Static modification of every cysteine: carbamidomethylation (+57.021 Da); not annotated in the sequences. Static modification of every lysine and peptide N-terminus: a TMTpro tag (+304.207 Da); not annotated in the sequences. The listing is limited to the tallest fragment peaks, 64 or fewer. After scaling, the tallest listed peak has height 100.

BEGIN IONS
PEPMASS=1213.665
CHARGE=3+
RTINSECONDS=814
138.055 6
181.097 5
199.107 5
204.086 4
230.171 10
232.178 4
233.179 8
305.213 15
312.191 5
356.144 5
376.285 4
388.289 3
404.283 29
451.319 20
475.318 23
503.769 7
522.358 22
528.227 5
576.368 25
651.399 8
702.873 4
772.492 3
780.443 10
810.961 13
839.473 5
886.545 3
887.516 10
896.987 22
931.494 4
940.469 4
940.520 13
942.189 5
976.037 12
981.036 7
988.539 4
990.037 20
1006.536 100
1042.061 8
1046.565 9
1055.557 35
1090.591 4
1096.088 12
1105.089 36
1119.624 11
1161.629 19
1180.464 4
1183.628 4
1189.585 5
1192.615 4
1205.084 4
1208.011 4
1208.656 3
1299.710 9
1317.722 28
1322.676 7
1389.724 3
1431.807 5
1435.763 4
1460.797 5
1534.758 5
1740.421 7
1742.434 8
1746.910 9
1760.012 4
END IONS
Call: VATPVDWKDGDSVMVLPTIPEEEAK
Assignment confidence: very strong, 99%
Modified residues: only the fixed ones
Molecular formula: C145[13C]21H267N31[15N]6O50S
Monoisotopic mass: 3637.9735 Da
Bond coverage: 19 of 24
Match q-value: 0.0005
Protein match: Peroxiredoxin-6 (PRDX6, P30041)
Peak assignments: 181.10 internal-TP-H2O | 199.11 internal-TP | 305.21 intact tag | 312.19 internal-LPT | 356.14 internal-PEE | 376.29 a(1)+ | 404.28 b(1)+ | 451.32 y(1)+ | 475.32 b(2)+ | 503.77 y(6)++ | 522.36 y(2)+ | 576.37 b(3)+ | 651.40 y(3)+ | 772.49 b(5)+ | 780.44 y(4)+ | 810.96 b(9)++ | 839.47 b(10)++ | 887.52 b(6)+ | 896.99 b(11)++ | 931.49 b(12)-H2O++ | 940.52 b(12)++ | 981.04 b(13)-H2O++ | 988.54 y(6)-H2O+ | 990.04 b(13)++ | 1006.54 y(6)+ | 1046.57 b(14)-H2O++ | 1055.56 b(14)++ | 1096.09 b(15)-H2O++ | 1105.09 b(15)++ | 1119.62 y(7)+ | 1161.63 b(16)++ | 1299.71 y(9)-H2O+ | 1317.72 y(9)+

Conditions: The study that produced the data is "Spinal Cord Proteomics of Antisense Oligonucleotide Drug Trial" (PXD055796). The sample was taken from Homo sapiens. Sample conditions: run type: fraction series; material: spinal cord tissue; extract: high-pH reversed-phase peptide fraction; fraction: 86. Enzyme: trypsin. How were the spectra acquired? On Orbitrap Astral, using HCD.